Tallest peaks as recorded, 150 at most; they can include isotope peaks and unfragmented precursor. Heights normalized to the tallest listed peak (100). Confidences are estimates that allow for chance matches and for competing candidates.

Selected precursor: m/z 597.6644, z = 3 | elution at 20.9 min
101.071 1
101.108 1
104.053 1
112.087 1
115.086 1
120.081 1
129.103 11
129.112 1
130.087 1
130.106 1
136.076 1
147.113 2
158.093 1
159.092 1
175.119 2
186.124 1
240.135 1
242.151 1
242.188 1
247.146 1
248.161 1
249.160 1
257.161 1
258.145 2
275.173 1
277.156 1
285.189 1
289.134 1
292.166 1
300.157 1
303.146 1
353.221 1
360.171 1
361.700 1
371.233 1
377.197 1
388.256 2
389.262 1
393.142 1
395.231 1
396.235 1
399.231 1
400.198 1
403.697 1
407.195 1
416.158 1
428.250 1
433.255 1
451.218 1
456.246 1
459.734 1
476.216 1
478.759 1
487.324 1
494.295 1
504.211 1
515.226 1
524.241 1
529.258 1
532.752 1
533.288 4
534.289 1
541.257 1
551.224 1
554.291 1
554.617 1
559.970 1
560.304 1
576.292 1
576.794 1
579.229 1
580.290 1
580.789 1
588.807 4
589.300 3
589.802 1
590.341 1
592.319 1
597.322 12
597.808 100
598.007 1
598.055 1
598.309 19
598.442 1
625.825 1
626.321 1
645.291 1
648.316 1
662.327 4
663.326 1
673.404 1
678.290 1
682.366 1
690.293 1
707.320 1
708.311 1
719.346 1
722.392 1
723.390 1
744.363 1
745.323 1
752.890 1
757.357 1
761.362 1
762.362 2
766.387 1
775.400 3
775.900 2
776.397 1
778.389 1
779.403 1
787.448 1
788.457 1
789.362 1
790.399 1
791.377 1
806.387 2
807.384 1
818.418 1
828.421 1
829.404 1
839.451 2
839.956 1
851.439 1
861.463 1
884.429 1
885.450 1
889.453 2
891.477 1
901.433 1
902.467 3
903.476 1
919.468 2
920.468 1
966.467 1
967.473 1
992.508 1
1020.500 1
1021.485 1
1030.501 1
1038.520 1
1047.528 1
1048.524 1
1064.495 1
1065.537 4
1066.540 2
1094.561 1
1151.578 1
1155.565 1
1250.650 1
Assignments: 101.108 imm K; 104.053 imm M; 120.081 imm F; 129.103 y1-H2O; 130.087 y1-NH3; 130.106 y1-H2O isotope; 147.113 y1; 242.188 b2; 248.161 y2; 361.700 y6 2+; 395.231 y3; 396.235 y3 isotope; 428.250 b4; 494.295 y4; 559.970 y15 3+; 560.304 y15 3+ isotope; 576.292 y10 2+; 576.794 y10 2+ isotope; 625.825 y11 2+; 626.321 y11 2+ isotope; 682.366 y12 2+; 722.392 y6; 723.390 y6 isotope; 766.387 y14-H2O 2+; 775.400 y14 2+; 775.900 y14 2+ isotope; 776.397 y14 2+ 2nd isotope; 839.451 y15 2+; 839.956 y15 2+ isotope; 851.439 y7; 966.467 y8; 967.473 y8 isotope; 1094.561 y9; 1151.578 y10; 1250.650 y11
Peptide call: IKGEIVGKDEPMVFTK
Confidence in the match: 99%
Mods: none
Molecular formula: C81H135N19O24S
Calculated monoisotopic mass: 1789.9648 Da
Precursor mass error: +3.7 ppm
Cleavages seen: 13 of 15
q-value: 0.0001
Protein: Large ribosomal subunit protein eL20 (rpl18a, Q6M157)
Species: Methanococcus maripaludis
Observed mass: 1789.971 Da

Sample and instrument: Organisms in this study: Nitratidesulfovibrio vulgaris str. Hildenborough and Methanococcus maripaludis S2. Conditions of this sample: treatment: monoculture; material: whole cells; medium: CCMA medium, anaerobic, 37 °C; time: stationary phase. The enzyme used for digestion was trypsin. Tandem mass spectra were obtained on Orbitrap Exploris 480 by means of HCD fragmentation.